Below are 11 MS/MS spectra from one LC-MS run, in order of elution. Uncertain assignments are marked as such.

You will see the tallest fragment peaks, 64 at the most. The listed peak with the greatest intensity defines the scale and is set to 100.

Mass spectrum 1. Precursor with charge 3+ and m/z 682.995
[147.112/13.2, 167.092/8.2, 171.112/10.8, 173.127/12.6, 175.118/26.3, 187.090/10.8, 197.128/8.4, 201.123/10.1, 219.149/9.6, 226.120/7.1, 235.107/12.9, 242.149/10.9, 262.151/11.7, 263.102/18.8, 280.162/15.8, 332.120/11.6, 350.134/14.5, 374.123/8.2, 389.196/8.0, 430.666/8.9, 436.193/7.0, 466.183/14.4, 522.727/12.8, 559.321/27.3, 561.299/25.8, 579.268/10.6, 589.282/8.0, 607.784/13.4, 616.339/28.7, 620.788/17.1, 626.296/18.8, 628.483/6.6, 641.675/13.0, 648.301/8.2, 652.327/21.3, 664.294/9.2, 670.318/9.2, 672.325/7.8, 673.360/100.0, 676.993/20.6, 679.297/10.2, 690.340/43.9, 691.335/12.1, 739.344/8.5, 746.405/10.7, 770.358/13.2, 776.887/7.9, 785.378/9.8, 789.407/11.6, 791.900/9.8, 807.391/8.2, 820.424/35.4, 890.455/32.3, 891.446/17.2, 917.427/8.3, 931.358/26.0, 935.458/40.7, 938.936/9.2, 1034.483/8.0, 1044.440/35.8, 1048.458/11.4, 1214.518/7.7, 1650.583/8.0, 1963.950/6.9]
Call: AVAEHGELALITVEGSQAAK, carrying an iron(III) ion in place of three protons (+52.911 Da) at an undetermined site
Estimated confidence: 90%
Peak labels: y1 147.112, b2 171.112, y2-NH3 201.123, b3 242.149, b7²⁺ 374.123, b8²⁺ 430.666, b9²⁺ 466.183, b10²⁺ 522.727, y6 561.299, b11²⁺ 579.268, b12-H2O²⁺ 620.788, y18³⁺ 626.296, b13-H2O²⁺ 670.318, y7-H2O 672.325, p-H2O³⁺ 676.993, y7 690.340, y15²⁺ 770.358, y8 789.407, y9 890.455, b9 931.358, y18²⁺ 938.936, b10 1044.440

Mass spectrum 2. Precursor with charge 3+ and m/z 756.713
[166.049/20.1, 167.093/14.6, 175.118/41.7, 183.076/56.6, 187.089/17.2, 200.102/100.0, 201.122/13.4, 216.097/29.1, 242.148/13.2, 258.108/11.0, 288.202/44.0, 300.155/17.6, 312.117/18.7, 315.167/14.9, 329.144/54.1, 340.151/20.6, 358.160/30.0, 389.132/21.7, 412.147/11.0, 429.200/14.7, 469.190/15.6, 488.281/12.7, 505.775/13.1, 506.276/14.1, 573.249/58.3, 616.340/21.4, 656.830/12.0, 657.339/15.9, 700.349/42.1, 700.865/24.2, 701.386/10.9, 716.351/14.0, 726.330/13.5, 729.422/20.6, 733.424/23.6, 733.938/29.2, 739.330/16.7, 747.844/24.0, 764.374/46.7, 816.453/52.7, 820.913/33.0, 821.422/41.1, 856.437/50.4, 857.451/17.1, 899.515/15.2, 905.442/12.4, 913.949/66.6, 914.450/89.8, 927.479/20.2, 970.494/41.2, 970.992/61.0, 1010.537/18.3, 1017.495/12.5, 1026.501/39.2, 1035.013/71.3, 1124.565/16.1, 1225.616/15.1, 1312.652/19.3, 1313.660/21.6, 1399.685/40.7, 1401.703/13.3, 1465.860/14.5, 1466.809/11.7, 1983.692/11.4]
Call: AQEIDALQSSTNH(cam)SLQAELR
Estimated confidence: 90%
Modified residues: carbamidomethylation on H13 | Intensity explained: 74% | Cleavages seen: 17 of 19
Peak labels: y1 175.118, b2-NH3 183.076, b2 200.102, internal-SL 201.122, internal-QS 216.097, internal-LQ 242.148, internal-QE 258.108, y2 288.202, y5-NH3²⁺ 300.155, b3-NH3 312.117, b3 329.144, internal-EID-H2O 340.151, internal-EID 358.160, internal-EIDA 429.200, y4 488.281, y8²⁺ 505.775, y8²⁺ M+1 506.276, y5 616.340, y11²⁺ 656.830, y12²⁺ 700.349, y6 729.422, y13²⁺ 764.374, y7 816.453, y14²⁺ 820.913, y14²⁺ M+1 821.422, y15²⁺ 856.437, y16-NH3²⁺ 905.442, y16²⁺ 913.949, y16²⁺ M+1 914.450, y17²⁺ 970.494, y17²⁺ M+1 970.992, y8 1010.537, y18-NH3²⁺ 1026.501, y18²⁺ 1035.013, y9 1124.565, y10 1225.616, y11 1312.652, y11 M+1 1313.660, y12 1399.685

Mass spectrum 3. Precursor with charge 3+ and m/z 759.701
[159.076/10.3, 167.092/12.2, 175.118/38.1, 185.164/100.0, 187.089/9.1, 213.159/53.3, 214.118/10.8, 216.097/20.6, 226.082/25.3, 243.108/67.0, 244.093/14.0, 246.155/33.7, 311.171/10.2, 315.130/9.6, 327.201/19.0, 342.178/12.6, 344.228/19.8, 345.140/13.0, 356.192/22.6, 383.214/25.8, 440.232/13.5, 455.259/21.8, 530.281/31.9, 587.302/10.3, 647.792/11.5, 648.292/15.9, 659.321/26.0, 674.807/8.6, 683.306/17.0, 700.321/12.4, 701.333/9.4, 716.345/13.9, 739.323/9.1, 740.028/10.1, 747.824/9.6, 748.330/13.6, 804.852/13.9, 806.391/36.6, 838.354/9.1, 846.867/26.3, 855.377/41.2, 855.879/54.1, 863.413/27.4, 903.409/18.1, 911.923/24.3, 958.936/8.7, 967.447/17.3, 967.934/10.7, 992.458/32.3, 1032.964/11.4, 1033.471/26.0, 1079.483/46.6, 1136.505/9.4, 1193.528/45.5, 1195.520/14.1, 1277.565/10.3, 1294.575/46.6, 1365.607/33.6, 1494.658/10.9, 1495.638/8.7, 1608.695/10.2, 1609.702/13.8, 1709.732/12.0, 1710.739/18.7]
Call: IVNQLTNEATNSE(cam)FEFHAR
Estimated confidence: 30%
Next best: IVNQLTNEATNSEFEFH(cam)AR, probability 25%; IVNQLTNEATNSEFE(cam)FHAR, probability 20%
Peak labels under the best match: y1 175.118, a2 185.164, b2 213.159, internal-VN 214.118, internal-TN 216.097, internal-NE-H2O 226.082, internal-NQ 243.108, internal-NE 244.093, y2 246.155, internal-NEA 315.130, b3 327.201, internal-VNQ 342.178, internal-TNE 345.140, internal-NQL 356.192, y3 383.214, b4 455.259, y4 530.281, y10²⁺ 647.792, y10²⁺ M+1 648.292, y5 659.321, y11²⁺ 683.306, y12-NH3²⁺ 739.323, y12²⁺ 747.824, y12²⁺ M+1 748.330, y13²⁺ 804.852, y6 806.391, y14-NH3²⁺ 846.867, y14²⁺ 855.377, y14²⁺ M+1 855.879, y15-NH3²⁺ 903.409, y15²⁺ 911.923, y7 992.458, y17²⁺ 1032.964, y17²⁺ M+1 1033.471, y8 1079.483, y9 1193.528, y10 1294.575, y11 1365.607, y12 1494.658, y13 1608.695, y13 M+1 1609.702, y14 1709.732, y14 M+1 1710.739

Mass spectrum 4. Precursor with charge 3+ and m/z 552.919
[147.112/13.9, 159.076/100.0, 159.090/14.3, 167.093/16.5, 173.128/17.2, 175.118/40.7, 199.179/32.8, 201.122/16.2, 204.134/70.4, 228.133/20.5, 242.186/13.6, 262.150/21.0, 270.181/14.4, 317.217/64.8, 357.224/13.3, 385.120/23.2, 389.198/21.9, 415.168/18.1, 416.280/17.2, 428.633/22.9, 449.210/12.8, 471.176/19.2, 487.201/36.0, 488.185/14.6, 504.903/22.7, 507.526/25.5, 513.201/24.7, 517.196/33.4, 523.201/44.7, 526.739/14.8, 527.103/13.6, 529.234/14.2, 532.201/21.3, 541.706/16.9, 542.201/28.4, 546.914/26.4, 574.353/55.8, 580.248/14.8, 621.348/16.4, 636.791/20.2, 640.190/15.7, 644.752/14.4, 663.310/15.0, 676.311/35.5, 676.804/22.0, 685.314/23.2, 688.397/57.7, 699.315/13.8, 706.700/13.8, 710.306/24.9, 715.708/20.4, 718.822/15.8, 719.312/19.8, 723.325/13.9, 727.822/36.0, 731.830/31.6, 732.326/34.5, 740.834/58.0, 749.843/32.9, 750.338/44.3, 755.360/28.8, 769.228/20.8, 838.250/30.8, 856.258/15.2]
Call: SAEDAIESLNGTVIGK + an iron(III) ion in place of three protons (+52.911 Da) (site open)
Estimated confidence: 90%
Peak labels: y1 147.112, b2 159.076, y2 204.134, internal-VIG 270.181, y3 317.217, y4 416.280, b5 527.103, p-H2O³⁺ 546.914, y6 574.353, b6 640.190, y13-H2O²⁺ 676.311, y13-NH3²⁺ 676.804, y13²⁺ 685.314, y7 688.397, y14-H2O²⁺ 740.834, y14²⁺ 749.843, y14²⁺ M+1 750.338, b7 769.228, b8-H2O 838.250, b8 856.258

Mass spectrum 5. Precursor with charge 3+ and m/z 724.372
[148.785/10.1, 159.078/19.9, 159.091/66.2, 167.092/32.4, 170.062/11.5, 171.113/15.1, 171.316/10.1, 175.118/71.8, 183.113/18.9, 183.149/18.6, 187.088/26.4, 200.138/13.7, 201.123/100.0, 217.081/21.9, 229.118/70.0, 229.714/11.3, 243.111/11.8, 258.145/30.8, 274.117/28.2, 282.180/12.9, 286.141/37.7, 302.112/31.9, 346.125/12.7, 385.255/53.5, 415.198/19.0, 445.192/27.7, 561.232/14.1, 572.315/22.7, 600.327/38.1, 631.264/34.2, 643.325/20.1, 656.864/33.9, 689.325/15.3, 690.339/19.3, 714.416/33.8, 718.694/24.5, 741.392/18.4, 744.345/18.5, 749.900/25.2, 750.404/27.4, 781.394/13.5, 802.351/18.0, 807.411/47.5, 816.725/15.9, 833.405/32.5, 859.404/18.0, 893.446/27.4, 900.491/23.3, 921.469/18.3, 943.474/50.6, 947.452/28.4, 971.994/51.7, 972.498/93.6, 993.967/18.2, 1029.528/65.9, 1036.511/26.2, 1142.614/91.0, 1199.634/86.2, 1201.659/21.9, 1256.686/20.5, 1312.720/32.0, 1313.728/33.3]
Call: VETDIDWLGIEE(cam)SNKPIR
Estimated confidence: 70%
Peak labels: imm W 159.091, internal-LG 171.113, y1 175.118, a2 201.123, internal-TD 217.081, b2 229.118, internal-DW-CO 274.117, internal-DW 302.112, internal-ETD 346.125, y3 385.255, internal-IDW 415.198, b4 445.192, y10²⁺ 600.327, y11²⁺ 656.864, y6 714.416, p-NH3³⁺ 718.694, y12-NH3²⁺ 741.392, y12²⁺ 749.900, y12²⁺ M+1 750.404, y13²⁺ 807.411, y7 900.491, y15²⁺ 921.469, y16²⁺ 971.994, y16²⁺ M+1 972.498, y8 1029.528, y17²⁺ 1036.511, y9 1142.614, y10 1199.634, y11 1312.720, y11 M+1 1313.728

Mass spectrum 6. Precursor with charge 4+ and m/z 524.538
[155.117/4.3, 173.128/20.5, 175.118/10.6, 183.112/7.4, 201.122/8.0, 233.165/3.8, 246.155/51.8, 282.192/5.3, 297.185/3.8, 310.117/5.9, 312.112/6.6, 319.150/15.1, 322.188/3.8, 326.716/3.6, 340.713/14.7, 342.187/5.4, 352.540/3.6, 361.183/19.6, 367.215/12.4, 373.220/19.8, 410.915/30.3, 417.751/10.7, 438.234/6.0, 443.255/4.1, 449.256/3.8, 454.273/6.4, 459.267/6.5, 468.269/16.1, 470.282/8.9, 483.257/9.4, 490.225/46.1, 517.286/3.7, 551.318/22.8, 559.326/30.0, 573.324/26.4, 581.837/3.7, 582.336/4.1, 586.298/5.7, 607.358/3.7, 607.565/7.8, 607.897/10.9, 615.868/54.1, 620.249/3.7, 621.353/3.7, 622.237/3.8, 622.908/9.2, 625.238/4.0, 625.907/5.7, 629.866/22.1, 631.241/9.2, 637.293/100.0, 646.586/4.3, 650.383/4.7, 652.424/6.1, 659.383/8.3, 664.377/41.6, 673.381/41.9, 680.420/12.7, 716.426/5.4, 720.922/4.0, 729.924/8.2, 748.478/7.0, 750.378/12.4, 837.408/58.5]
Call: RGQKPLPGTD(-h2o)IISLFEDAR
Estimated confidence: 55%
Next best: RGQKPLPGT(-h2o)DIISLFEDAR, probability 35%
Peak labels under the best match: internal-IS-CO 173.128, y1 175.118, internal-IS-H2O 183.112, internal-IS 201.122, y2 246.155, y5²⁺ 319.150, b6²⁺ 340.713, b3 342.187, y3 361.183, b8²⁺ 417.751, b13³⁺ 449.256, b9-H2O²⁺ 459.267, b9²⁺ 468.269, b4 470.282, y4 490.225, b11²⁺ 573.324, b12-NH3²⁺ 621.353, b12²⁺ 629.866, y5 637.293, a6 652.424, b13-H2O²⁺ 664.377, b13²⁺ 673.381, b6 680.420, b14-H2O²⁺ 720.922, b14²⁺ 729.924, y6 750.378, y7 837.408

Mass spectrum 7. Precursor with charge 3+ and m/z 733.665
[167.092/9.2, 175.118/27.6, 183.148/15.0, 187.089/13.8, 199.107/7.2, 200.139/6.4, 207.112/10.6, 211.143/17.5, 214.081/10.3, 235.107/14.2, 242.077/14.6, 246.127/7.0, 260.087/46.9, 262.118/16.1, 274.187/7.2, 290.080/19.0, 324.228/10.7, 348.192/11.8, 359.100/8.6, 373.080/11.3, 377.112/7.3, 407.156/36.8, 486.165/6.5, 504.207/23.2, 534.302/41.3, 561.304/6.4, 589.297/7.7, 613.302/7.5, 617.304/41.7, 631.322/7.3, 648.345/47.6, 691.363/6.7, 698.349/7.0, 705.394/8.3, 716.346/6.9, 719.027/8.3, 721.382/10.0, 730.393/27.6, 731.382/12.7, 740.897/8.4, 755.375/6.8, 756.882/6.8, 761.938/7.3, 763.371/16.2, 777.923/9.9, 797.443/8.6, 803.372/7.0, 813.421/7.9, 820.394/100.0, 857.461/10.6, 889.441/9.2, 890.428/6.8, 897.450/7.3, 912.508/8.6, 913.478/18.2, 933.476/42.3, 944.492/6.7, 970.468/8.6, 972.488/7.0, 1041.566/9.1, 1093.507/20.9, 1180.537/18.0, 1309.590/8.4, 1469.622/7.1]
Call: (cam)-SDFPIIC(cam)ESC(cam)LGDNPYVR
Estimated confidence: 75%
Peak labels: y1 175.118, internal-PI-CO 183.148, internal-PI 211.143, b2-H2O 242.077, b2 260.087, y2 274.187, internal-C(cam)E 290.080, internal-PII 324.228, internal-C(cam)ES-H2O 359.100, internal-C(cam)ES 377.112, b3 407.156, b4 504.207, y4 534.302, internal-PIIC(cam)E 613.302, y5-NH3 631.322, y5 648.345, y6 763.371, y7-NH3 803.372, y7 820.394, y8 933.476, y9 1093.507, y10 1180.537, y11 1309.590, y12 1469.622

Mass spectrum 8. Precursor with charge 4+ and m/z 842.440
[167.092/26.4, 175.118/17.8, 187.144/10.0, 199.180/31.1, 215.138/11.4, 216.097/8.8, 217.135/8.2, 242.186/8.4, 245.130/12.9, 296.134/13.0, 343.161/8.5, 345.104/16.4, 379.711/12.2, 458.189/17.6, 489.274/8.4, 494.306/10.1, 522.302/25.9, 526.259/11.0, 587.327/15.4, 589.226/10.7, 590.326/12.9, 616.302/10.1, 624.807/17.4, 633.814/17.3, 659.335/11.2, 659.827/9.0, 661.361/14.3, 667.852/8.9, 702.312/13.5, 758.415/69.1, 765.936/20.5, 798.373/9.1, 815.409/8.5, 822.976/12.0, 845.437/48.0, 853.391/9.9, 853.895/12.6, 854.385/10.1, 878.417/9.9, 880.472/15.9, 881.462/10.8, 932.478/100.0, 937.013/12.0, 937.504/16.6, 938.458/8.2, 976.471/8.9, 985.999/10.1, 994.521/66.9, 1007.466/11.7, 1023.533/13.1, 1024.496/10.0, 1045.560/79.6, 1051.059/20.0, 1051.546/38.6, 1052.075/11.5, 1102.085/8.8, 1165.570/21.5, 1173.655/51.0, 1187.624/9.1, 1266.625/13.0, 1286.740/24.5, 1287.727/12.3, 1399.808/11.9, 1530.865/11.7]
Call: IITH(cam)PNFNGNTLDNDIMLIKLSSPATLNSR
Estimated confidence: 40%
Next best: (cam)-IITHPNFNGNTLDNDIMLIKLSSPATLNSR, probability 30%
Peak labels under the best match: y1 175.118, internal-IT-CO 187.144, a2 199.180, internal-IT 215.138, internal-NT 216.097, internal-IM-CO 217.135, internal-IK 242.186, internal-IM 245.130, internal-TH(cam) 296.134, internal-LDN 343.161, internal-DND 345.104, y7²⁺ 379.711, internal-LDND 458.189, y4 489.274, a4 494.306, b4 522.302, y11²⁺ 587.327, y5 590.326, b11-H2O²⁺ 624.807, b11²⁺ 633.814, y6 661.361, y7 758.415, y14²⁺ 765.936, b15-H2O²⁺ 853.391, b15-NH3²⁺ 853.895, b7 880.472, y9 932.478, y17²⁺ 937.013, y10 1045.560, y19²⁺ 1051.059, b10 1165.570, y11 1173.655, b11 1266.625, y12 1286.740, y14 1530.865

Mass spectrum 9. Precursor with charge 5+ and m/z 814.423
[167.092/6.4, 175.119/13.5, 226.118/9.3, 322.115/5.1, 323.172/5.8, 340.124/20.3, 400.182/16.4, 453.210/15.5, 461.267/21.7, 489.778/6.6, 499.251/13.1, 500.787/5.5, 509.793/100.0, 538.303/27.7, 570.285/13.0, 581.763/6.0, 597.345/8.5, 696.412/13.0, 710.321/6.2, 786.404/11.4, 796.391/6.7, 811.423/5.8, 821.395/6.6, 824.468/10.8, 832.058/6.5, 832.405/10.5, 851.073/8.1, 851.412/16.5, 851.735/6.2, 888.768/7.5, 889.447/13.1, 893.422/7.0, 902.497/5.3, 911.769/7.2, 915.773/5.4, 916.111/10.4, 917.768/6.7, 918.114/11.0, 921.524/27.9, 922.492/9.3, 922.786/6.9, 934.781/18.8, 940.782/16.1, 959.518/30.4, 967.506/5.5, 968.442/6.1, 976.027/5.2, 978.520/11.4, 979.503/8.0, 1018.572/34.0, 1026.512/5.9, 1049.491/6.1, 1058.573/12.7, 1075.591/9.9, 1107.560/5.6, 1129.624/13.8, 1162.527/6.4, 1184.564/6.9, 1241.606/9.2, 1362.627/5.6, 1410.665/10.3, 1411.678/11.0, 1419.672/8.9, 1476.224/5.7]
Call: DSHIWSIEH(cam)PTYSALTRPLC(cam)ELSSLVPPQVLATHR
Estimated confidence: 40%
Peak labels: y1 175.119, internal-PQ 226.118, b3-H2O 322.115, internal-PPQ 323.172, b3 340.124, b4 453.210, y8²⁺ 461.267, y9-H2O²⁺ 500.787, y9²⁺ 509.793, b9²⁺ 581.763, y5 597.345, y6 696.412, b7-H2O 821.395, y7 824.468, b21³⁺ 851.073, b21³⁺ M+1 851.412, b22³⁺ 888.768, b23³⁺ 917.768, y8 921.524, b8 968.442, y9 1018.572, b17²⁺ 1026.512, b9 1162.527, b24-H2O²⁺ 1410.665, b24²⁺ 1419.672, b25²⁺ 1476.224

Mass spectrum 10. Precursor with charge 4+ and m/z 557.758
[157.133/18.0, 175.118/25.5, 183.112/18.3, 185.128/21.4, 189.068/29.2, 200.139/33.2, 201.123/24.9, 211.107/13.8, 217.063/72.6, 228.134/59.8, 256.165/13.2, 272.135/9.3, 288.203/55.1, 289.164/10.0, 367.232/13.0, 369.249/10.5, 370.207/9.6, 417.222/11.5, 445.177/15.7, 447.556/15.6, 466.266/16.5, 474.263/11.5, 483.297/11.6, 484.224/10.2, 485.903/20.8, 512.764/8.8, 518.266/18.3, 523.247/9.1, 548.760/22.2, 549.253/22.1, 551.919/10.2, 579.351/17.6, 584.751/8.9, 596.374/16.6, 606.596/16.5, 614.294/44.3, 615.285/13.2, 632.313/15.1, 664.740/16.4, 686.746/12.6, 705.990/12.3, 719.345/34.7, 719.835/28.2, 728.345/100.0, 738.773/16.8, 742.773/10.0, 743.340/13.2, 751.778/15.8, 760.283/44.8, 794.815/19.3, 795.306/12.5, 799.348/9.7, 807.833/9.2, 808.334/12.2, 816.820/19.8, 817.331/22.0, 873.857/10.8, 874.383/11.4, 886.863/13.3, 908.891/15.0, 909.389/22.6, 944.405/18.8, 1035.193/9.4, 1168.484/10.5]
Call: LNLAALIFANMAGNENTQNR, carrying an iron(III) ion in place of three protons (+52.911 Da) at an undetermined site
Estimated confidence: 90%
Peak labels: y1 175.118, a2 200.139, b2-NH3 211.107, b2 228.134, internal-LAA 256.165, y2-NH3 272.135, y2 289.164, internal-LAAL 369.249, internal-NLAA 370.207, y3 417.222, b5-NH3 466.266, b5 483.297, y4 518.266, b6-NH3 579.351, b6 596.374, y5-H2O 614.294, y5-NH3 615.285, y5 632.313, y12²⁺ 686.746, p³⁺ 743.340, y13-NH3²⁺ 751.778, y13²⁺ 760.283, y14-H2O²⁺ 807.833, y14-H2O²⁺ M+1 808.334, y14²⁺ 816.820, y16²⁺ 908.891, y16²⁺ M+1 909.389, y17²⁺ 944.405

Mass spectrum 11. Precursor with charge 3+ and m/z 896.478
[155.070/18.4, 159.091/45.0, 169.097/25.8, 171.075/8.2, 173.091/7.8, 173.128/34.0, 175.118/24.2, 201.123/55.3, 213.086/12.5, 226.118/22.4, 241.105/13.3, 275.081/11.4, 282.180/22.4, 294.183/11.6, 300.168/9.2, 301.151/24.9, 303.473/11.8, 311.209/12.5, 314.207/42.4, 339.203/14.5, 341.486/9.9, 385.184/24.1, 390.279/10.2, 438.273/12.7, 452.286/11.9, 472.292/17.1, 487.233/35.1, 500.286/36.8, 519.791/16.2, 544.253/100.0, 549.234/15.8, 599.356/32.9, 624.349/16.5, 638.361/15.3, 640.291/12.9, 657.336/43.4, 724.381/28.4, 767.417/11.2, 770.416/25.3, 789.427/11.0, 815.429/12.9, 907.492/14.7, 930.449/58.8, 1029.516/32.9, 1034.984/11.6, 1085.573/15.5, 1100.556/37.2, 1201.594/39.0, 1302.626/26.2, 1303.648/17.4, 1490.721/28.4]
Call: SLLWVGPALLFSTTTAVC(cam)LLGWD(-h2o)GK
Estimated confidence: 85%
Modified residues: carbamidomethylation on C18 and dehydration on D23 | Intensity explained: 68% | Cleavages seen: 14 of 24
Peak labels: imm W 159.091, internal-PA 169.097, internal-TA 173.091, a2 173.128, b2 201.123, internal-GPA 226.118, internal-PAL 282.180, internal-LW 300.168, y3 301.151, b3 314.207, internal-GPAL 339.203, a4 472.292, y4 487.233, b4 500.286, y5 544.253, b5 599.356, b6-H2O 638.361, y6 657.336, y7 770.416, y8 930.449, y9 1029.516, y21-H2O²⁺ 1085.573, y10 1100.556, y11 1201.594, y14 1490.721

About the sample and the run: The analysed material came from Arabidopsis thaliana. Peptides were produced with trypsin as the protease.